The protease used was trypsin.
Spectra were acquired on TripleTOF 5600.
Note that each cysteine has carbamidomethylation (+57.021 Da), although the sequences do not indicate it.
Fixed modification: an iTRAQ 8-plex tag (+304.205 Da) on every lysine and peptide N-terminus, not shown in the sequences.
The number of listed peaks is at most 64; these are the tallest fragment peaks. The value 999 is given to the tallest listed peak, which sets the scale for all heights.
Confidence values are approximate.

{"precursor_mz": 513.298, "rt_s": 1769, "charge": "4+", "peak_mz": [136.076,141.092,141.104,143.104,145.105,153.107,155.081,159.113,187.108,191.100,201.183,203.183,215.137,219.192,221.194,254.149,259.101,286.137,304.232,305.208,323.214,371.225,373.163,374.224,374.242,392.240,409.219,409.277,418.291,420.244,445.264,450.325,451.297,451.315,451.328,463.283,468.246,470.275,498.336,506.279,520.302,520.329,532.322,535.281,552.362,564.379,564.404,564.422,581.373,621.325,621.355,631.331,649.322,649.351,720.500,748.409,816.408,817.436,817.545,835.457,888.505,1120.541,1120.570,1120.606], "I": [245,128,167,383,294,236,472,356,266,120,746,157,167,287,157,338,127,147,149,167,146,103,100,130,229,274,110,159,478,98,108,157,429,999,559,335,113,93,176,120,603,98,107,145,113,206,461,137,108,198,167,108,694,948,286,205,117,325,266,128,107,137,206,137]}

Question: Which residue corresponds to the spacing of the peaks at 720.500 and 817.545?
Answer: The two peaks differ by 97.045; this matches proline (P), residue mass 97.053.

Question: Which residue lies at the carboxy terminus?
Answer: K, that is, lysine.

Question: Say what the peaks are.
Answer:
ion	m/z
y1 +K	451.315
y2 +L	564.404
y4 +GV	720.500
y5 +P	817.545
y5++	409.277
b1 +S	392.240
b2 +A	463.283
b3 +G	520.302
b4 +E	649.351
b5 +V	748.409
b6 +S	835.457
b9 +VAD	1120.570
b2-H2O	445.264
b4-H2O	631.331
b6-H2O	817.436
a4	621.355
internal PGV	254.149

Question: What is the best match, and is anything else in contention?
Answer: SAGEVSVADLPGVLK
Confidence: 0.99

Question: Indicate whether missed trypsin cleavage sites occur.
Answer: Missed sites: 0.